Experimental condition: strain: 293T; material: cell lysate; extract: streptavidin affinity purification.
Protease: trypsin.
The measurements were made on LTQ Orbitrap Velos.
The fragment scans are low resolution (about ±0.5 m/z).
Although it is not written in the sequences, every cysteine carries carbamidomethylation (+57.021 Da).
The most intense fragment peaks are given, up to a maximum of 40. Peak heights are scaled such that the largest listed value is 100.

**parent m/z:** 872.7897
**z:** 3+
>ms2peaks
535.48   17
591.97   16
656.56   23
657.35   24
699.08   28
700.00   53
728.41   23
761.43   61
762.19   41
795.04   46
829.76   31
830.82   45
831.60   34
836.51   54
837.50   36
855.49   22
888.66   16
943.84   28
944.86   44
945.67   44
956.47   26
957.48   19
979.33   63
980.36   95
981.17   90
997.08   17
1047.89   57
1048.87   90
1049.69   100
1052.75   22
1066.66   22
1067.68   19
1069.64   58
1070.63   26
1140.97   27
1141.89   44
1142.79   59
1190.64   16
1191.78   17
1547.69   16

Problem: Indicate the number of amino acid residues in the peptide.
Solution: A total of 22 residues.

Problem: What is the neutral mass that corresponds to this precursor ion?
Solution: Computed: 2615.347 Da. Method: (m/z − 1.00728) × 3.

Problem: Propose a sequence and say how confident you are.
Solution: SFVWHALDYADELPK[+8.0142]PEQLAIR[+10.0083] [0.99]

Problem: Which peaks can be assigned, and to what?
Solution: 535.48 -> y9++, 591.97 -> y10++, 656.56 -> y11++, 657.35 -> b5, 700.00 -> y18+++, 728.41 -> b6, 795.04 -> y20+++, 830.82 -> y14++, 836.51 -> y7, 837.50 -> y7 13C, 888.66 -> y15++, 944.86 -> y16++, 956.47 -> b8, 957.48 -> b8 13C, 980.36 -> y17++, 1048.87 -> y18++, 1052.75 -> y9-NH3, 1069.64 -> y9, 1070.63 -> y9 13C, 1141.89 -> y19++, 1190.64 -> b10, 1191.78 -> y20++, 1547.69 -> b13